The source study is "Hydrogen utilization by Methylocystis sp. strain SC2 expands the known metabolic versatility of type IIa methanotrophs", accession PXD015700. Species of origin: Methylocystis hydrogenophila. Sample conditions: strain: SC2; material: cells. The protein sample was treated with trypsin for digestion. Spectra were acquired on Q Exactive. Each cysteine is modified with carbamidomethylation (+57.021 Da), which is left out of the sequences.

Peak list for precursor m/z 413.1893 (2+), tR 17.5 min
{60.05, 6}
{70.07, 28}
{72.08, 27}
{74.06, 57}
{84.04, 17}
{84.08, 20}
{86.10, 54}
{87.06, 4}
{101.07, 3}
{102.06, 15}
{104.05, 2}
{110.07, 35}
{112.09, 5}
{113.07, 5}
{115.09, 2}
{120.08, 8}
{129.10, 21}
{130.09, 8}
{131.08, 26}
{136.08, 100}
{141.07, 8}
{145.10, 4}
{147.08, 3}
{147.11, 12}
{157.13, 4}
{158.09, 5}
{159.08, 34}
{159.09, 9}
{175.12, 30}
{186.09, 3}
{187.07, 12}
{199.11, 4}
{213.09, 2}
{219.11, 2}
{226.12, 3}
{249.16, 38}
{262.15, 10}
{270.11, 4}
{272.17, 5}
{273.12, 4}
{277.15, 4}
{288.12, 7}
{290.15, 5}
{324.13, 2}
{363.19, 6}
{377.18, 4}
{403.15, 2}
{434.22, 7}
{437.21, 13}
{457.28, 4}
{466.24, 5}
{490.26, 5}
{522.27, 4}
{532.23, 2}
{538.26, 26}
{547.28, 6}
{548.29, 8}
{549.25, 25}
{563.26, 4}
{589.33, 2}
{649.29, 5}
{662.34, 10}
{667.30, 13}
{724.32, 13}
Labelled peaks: 175.12 = y1+; 290.15 = y2+; 437.21 = y3+; 538.26 = y4+; 667.30 = y5+; 724.32 = y6+; 159.08 = b2+; 288.12 = b3+; 158.09 = y1-NH3+; 273.12 = y2-NH3+; 649.29 = y5-H2O+; 141.07 = b2-H2O+; 270.11 = b3-H2O+; 74.06 = a1+; 131.08 = a2+; 84.04 = imm E-H2O; 102.06 = imm E; 112.09 = imm R-NH3; 120.08 = imm F
Proposed peptide: TGETFDR
Confidence: very strong, 99%
Mods: none
Elemental formula: C34H52N10O14
Calculated monoisotopic mass: 824.3664 Da
Precursor mass error: -2.9 ppm
Matched intensity: 36%
Bond coverage: 6 of 6
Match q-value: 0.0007
Observed mass: 824.364 Da